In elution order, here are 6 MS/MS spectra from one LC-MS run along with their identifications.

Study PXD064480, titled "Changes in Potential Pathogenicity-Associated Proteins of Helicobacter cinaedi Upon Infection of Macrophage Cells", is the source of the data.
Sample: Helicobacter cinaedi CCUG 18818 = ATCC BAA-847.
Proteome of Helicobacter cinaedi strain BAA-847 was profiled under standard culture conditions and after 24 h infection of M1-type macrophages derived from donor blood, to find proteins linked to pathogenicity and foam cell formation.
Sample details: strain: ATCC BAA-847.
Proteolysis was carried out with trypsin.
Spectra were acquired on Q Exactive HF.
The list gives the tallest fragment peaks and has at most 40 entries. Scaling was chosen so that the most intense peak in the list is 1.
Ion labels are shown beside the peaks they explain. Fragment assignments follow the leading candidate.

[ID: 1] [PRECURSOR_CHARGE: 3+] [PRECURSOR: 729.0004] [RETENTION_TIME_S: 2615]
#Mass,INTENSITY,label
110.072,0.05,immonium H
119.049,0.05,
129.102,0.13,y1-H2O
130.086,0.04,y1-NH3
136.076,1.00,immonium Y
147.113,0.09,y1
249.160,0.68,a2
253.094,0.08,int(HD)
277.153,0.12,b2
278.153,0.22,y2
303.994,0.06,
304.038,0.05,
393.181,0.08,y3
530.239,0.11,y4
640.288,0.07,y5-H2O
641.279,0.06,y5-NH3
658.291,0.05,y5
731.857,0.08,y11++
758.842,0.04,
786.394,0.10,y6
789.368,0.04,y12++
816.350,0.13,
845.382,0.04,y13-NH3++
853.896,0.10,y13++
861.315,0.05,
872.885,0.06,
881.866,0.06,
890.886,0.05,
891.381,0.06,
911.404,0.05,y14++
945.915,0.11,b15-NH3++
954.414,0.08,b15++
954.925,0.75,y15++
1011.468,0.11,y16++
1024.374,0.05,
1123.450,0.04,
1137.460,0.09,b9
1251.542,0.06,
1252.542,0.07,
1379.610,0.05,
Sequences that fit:
  YLSDEDREEYVKQHDMK	0.99
Monoisotopic mass: 2183.9793 Da; Cleavages seen: 13 of 16

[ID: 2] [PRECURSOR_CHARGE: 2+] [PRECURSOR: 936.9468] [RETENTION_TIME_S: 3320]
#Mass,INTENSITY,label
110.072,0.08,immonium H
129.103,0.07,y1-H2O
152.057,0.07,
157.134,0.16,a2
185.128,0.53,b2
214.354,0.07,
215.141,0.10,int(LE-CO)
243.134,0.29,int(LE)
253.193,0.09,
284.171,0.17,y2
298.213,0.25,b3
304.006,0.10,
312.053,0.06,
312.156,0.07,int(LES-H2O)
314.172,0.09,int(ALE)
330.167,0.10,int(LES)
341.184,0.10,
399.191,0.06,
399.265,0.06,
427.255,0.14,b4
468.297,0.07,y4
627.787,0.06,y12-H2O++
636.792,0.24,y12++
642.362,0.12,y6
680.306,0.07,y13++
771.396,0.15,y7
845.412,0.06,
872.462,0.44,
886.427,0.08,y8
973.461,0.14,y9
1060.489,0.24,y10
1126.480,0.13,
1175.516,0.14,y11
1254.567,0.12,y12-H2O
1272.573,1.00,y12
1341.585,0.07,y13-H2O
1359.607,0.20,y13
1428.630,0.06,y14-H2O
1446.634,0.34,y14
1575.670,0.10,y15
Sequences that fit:
  LALESSPDSSDESSALHK	0.99
Monoisotopic mass: 1871.8749 Da; Cleavages seen: 13 of 17

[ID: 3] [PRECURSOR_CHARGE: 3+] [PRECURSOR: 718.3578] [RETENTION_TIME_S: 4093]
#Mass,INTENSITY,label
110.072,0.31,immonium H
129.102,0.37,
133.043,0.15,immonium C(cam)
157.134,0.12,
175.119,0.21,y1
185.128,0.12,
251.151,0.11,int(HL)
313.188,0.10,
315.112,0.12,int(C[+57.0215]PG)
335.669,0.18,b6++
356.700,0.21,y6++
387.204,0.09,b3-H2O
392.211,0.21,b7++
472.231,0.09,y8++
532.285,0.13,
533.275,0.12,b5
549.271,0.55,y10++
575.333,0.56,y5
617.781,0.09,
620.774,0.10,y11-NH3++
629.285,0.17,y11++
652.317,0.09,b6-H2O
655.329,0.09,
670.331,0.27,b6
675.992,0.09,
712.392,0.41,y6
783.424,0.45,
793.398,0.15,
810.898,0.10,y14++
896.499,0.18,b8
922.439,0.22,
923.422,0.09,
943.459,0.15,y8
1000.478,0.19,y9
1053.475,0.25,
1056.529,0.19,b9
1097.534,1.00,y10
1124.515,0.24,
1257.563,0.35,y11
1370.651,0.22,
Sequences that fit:
  KFEGAHLLC[+57.0215]PGC[+57.0215]AHGMIVR	0.99
Monoisotopic mass: 2152.0492 Da; Cleavages seen: 10 of 18

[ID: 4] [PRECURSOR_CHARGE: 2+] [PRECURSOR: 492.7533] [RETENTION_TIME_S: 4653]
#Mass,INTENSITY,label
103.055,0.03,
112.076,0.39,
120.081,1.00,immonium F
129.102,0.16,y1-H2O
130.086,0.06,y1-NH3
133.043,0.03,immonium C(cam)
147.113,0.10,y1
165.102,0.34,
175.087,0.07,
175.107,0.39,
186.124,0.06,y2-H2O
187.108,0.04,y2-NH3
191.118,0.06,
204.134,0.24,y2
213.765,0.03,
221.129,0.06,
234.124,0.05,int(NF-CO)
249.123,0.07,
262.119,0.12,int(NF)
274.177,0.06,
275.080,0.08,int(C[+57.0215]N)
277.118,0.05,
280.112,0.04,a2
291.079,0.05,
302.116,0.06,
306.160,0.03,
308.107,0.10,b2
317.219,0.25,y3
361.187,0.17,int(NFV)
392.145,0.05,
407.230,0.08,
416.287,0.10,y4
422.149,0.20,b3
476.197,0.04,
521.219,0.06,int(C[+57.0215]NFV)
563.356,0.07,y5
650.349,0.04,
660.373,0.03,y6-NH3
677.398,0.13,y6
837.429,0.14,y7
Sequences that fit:
  FC[+57.0215]NFVLGK	0.99
Monoisotopic mass: 983.4899 Da; Cleavages seen: 7 of 7

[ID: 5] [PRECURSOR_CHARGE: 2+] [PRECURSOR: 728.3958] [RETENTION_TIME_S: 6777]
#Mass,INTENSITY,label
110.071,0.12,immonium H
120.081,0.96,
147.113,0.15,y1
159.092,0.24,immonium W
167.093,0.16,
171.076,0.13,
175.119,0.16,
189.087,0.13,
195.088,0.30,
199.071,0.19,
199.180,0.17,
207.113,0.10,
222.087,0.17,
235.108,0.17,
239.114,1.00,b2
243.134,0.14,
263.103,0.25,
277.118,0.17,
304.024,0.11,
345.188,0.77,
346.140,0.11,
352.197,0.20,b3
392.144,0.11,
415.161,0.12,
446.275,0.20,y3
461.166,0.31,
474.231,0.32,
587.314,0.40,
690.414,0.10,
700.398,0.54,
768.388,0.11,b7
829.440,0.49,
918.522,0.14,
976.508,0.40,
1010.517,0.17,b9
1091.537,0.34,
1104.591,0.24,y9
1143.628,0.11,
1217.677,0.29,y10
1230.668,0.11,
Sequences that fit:
  THIDSTLLEWLK	0.90
Monoisotopic mass: 1454.7769 Da; Cleavages seen: 5 of 11

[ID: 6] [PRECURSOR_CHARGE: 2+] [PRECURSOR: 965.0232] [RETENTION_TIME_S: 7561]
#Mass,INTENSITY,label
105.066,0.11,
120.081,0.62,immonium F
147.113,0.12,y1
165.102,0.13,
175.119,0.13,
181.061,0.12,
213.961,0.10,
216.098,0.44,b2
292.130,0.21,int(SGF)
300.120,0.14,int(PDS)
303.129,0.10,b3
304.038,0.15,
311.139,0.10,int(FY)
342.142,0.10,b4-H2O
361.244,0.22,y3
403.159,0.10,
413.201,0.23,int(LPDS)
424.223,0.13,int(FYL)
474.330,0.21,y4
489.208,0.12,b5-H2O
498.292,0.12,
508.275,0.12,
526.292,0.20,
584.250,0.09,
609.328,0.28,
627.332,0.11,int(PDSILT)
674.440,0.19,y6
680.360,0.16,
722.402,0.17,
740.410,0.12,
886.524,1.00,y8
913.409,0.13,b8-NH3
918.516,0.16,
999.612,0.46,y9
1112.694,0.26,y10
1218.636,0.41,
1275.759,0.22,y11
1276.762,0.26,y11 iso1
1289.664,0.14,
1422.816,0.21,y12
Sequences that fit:
  SQSGFFYLLPDSILTLK	0.99
Monoisotopic mass: 1928.0295 Da; Cleavages seen: 11 of 16